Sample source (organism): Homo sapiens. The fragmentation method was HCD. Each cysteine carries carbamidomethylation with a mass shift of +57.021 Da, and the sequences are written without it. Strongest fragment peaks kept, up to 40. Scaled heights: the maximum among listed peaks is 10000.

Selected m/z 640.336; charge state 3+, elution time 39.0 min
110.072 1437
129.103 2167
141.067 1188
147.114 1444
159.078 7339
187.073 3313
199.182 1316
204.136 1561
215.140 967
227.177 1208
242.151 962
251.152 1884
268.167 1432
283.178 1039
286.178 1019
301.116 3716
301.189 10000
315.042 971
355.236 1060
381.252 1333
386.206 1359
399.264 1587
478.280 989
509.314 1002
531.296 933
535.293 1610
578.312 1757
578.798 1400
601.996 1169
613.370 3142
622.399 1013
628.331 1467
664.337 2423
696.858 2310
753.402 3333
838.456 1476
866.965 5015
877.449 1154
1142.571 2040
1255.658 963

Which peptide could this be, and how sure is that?
DAGGILHIHQNVESFPGK
Chance of being right: 99%
Alternative assignments: n/a

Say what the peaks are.
301.189  y3
159.078  a2
866.965  y16^2
301.116  b4
753.402  y13^2
187.073  b2
696.858  y12^2
129.103  y1-H2O
1142.571  y10
251.152  int(LH)
578.312  y16^3
535.293  y5
204.136  y2
838.456  y15^2
628.331  b12^2
147.114  y1
110.072  Imm-H
578.798  b11^2
199.182  int(IL-CO)
227.177  int(IL)
601.996  y17^3
877.449  y8
283.178  y3-H2O
1255.658  b12